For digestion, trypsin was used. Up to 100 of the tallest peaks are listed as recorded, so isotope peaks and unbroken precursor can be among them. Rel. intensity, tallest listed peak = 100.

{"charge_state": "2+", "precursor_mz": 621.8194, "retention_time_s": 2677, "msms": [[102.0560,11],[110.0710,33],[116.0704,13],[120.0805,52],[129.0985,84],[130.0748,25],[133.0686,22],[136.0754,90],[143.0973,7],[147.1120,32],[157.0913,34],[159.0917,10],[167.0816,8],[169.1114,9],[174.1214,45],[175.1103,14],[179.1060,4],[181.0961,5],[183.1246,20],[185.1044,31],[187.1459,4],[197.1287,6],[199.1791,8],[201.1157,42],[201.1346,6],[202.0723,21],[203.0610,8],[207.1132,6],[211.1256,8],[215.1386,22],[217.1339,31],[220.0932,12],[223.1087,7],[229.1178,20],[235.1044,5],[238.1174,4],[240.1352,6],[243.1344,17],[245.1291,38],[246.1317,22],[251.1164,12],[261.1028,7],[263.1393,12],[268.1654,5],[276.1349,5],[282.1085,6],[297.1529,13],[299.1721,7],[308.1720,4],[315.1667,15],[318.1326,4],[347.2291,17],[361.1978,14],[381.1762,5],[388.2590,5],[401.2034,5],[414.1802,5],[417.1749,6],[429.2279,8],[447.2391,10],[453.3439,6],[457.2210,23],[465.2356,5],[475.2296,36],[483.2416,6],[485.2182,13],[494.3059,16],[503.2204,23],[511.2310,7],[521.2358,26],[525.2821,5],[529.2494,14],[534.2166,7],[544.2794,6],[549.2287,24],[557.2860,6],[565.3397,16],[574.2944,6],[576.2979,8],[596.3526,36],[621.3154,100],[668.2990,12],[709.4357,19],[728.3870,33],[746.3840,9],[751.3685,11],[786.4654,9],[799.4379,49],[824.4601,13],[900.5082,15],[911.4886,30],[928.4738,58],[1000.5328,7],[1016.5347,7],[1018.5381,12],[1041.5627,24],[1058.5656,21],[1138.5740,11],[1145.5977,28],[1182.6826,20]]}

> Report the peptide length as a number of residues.
11 residues long.

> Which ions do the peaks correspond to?
m/z 102.06: imm E
m/z 120.08: imm F
m/z 136.08: imm Y
m/z 147.11: y1+
m/z 297.15: b3-H2O+
m/z 315.17: b3+
m/z 347.23: y3+
m/z 401.20: internal SLEA
m/z 494.31: y4+
m/z 565.34: y5+
m/z 728.39: y6+
m/z 799.44: y7+
m/z 928.47: y8+
m/z 1041.56: y9+

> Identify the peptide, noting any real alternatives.
* NSLEAYAFSLK [0.99]

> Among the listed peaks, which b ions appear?
b3.

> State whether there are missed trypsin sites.
Zero.